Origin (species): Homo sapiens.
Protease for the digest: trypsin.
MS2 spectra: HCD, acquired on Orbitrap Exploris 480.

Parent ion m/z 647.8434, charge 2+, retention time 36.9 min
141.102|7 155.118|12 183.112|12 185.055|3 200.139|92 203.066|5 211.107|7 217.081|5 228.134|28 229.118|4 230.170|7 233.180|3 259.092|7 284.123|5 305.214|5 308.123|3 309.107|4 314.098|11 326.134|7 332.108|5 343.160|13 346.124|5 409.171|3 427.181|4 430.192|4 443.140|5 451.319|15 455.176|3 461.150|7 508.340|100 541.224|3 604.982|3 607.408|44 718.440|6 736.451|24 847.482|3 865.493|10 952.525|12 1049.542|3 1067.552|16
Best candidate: NIDSEEVGK[TMTpro]
Estimated confidence: 0.99
Modifications: a TMTpro tag on K9 | Calculated monoisotopic mass: 1293.6737 Da | Intensity explained: 86% | Protein: Collagen alpha-3(VI) chain (COL6A3, P12111) | Neutral mass: 1293.672 Da | Order not fixed by the main ion series: N1-I2
Interpreted peaks: y1 = 451.319, y2 = 508.340, y3 = 607.408, y4 = 736.451, y5 = 865.493, y6 = 952.525, y7 = 1067.552, b2 = 228.134, b3 = 343.160, b4 = 430.192, y4-H2O = 718.440, y5-H2O = 847.482, y7-H2O = 1049.542, b2-NH3 = 211.107, b3-NH3 = 326.134, b5-H2O = 541.224, a2 = 200.139, internal-DS-H2O = 185.055, internal-DS = 203.066, internal-SE = 217.081, internal-ID = 229.118, internal-EE = 259.092, internal-DSE-H2O = 314.098, internal-DSE = 332.108, internal-SEE = 346.124, internal-DSEE = 461.150, tag ion = 305.214